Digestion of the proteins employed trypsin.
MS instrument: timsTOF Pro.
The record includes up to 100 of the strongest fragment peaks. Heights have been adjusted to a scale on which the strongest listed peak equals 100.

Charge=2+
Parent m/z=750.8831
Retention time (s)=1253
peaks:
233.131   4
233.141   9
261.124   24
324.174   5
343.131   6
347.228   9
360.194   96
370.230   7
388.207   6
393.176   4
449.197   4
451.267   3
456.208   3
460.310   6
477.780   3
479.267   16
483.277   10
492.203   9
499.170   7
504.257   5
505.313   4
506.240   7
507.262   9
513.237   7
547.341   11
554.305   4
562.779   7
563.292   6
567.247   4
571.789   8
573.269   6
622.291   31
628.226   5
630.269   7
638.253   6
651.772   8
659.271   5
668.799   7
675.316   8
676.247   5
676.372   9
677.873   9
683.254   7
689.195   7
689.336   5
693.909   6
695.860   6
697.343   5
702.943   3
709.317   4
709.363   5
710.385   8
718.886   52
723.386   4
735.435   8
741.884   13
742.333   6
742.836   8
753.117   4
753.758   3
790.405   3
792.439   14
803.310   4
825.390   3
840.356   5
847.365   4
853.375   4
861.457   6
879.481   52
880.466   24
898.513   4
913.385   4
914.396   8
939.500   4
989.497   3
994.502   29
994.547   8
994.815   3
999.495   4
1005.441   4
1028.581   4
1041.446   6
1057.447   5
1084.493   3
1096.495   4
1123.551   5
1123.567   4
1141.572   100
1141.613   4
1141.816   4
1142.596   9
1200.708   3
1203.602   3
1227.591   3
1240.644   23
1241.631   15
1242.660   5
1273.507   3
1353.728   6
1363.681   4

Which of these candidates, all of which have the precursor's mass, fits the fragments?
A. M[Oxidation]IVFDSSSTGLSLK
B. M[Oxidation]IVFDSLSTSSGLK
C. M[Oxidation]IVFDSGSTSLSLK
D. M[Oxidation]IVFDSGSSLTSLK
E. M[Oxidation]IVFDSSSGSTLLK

C, i.e. M[Oxidation]IVFDSGSTSLSLK.

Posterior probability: 0.99
Fragment matches:
y3 347.228
y4 460.310
y5 547.341
y7 735.435
y8 792.439
y9 879.481
y10 994.502
y11 1141.572
y12 1240.644
y13 1353.728
b2 261.124
b3 360.194
b4 507.262
b5 622.291
b6 709.317
b8 853.375
b10 1041.446
y8-NH3++ 388.207
y9-H2O 861.457
y11-H2O 1123.567
y11-NH3++ 562.779
a2 233.131
a4 479.267
precursor-CH4SO++ 718.886
precursor-H2O++ 741.884